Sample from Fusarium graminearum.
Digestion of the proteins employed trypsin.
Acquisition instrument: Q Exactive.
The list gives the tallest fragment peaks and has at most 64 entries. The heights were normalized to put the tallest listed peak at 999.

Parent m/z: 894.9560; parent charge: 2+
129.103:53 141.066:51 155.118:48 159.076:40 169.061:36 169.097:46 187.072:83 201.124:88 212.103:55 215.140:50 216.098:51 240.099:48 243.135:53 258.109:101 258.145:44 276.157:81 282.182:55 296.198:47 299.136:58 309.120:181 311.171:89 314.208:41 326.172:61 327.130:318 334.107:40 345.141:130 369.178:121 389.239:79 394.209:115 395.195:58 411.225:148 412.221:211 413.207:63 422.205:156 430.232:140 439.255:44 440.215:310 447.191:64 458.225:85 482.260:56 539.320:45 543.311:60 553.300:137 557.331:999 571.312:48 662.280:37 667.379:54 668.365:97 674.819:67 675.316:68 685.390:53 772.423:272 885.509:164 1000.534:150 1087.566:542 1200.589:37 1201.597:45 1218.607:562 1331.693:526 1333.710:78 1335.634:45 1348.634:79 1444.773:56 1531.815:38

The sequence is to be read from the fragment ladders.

With a charge of 2+, the precursor at m/z 894.9560 amounts to 1787.897 Da as a neutral molecule.

y fragments, read from the C-terminus, starting with one water and one proton (19.018):
y2 276.157: +257.139 = a gap, perhaps E + K, or R + T
y3 389.239: +113.082 = L/I
y5 557.331: +168.092 = a gap, perhaps A + P
y6 685.390: +128.059 = Q
y7 772.423: +87.033 = S
y8 885.509: +113.086 = L/I
y9 1000.534: +115.025 = D
y10 1087.566: +87.032 = S
y11 1218.607: +131.041 = M
y12 1331.693: +113.086 = L/I
y13 1444.773: +113.080 = L/I
y14 1531.815: +87.042 = S
Last y ion to MH+: 257.09 = a gap, perhaps C(+57.02) + P, or E + Q

With a proton (1.007) as the starting point, the b ladder from the N-terminus reads:
b? 187.072: +186.065 = a gap, perhaps W, or A + D, or E + G
b? 258.109: +71.037 = A
b? 345.141: +87.032 = S
b? 458.225: +113.084 = L/I
b? 571.312: +113.087 = L/I

Result: [186.065 Da]ASLLMSDLSQ[168.092 Da]L[257.139 Da], incomplete where a mass is shown. Read L as L or I.

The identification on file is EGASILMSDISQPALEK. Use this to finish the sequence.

EG weighs 186.064, for the gap of 186.065.
PA weighs 168.090, for the gap of 168.092.
EK weighs 257.138, for the gap of 257.139.
The whole peptide comes to 1787.898 Da, against 1787.897 measured.

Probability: 99%
Fragment matches:
* 129.103 = y1-18
* 159.076 = a2
* 169.061 = b2-18
* 169.097 = int(PA)
* 187.072 = b2
* 201.124 = int(SI)
* 215.140 = int(LE-28)
* 216.098 = int(SQ)
* 240.099 = b3-18
* 243.135 = int(LE)
* 258.109 = b3
* 258.145 = y2-18
* 276.157 = y2
* 282.182 = int(PAL)
* 296.198 = int(SIL-18)
* 314.208 = int(SIL)
* 327.130 = b4-18
* 334.107 = int(MSD)
* 345.141 = b4
* 389.239 = y3
* 411.225 = int(PALE)
* 430.232 = a5
* 440.215 = b5-18
* 447.191 = int(LMSD)
* 458.225 = b5
* 539.320 = y5-18
* 553.300 = b6-18
* 557.331 = y5
* 571.312 = b6
* 667.379 = y6-18
* 668.365 = y6-17
* 685.390 = y6
* 772.423 = y7
* 885.509 = y8
* 1000.534 = y9
* 1087.566 = y10
* 1200.589 = y11-18
* 1201.597 = y11-18 isotope
* 1218.607 = y11
* 1331.693 = y12
* 1444.773 = y13
* 1531.815 = y14